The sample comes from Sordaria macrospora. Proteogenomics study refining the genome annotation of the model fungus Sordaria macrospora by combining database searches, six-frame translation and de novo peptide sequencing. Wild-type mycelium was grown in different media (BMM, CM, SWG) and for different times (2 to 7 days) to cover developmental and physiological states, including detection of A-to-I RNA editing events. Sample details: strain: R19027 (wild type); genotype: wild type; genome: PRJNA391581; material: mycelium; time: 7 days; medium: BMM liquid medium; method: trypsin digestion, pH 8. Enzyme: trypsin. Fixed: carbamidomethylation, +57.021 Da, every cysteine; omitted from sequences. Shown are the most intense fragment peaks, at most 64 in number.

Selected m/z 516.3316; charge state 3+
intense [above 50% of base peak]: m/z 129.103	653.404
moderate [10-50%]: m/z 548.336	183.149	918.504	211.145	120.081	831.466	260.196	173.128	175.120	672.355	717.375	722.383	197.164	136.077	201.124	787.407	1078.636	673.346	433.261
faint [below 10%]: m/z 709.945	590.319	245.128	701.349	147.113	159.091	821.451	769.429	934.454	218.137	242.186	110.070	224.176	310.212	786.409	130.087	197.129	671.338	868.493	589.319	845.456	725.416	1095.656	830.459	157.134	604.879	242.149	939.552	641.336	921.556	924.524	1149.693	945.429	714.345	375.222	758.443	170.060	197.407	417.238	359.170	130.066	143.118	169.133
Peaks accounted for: 175.120 [y1 +R]; 1095.656 [y9]; 548.336 [y9++]; 604.879 [y10++ +L]; 653.404 [y11++ +P]; 709.945 [y12++ +L]; 242.186 [b2 +KL]; 769.429 [y6-NH3]; 868.493 [y7-NH3]; 1078.636 [y9-NH3]; 224.176 [b2-H2O]
Matches:
1) KLPLPIVVELNRR (0.90)
Modifications: none
Theoretical neutral mass: 1545.9719 Da
Precursor error: +0.7 ppm
Bond coverage: 5 of 12
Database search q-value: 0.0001
Source protein: Phospholipid/glycerol acyltransferase domain-containing protein (SMACR_07913, A0A8S8ZN72)
Location: 404-416
Precursor neutral mass: 1545.973 Da
Stretches of unproven order: P5-R12
Further peaks fit a co-eluting peptide: LPVFEAISR (2+, m/z 516.30): 211.145 [b2]; 310.212 [b3]; 722.383 [y6]; 821.451 [y7]; 918.504 [y8]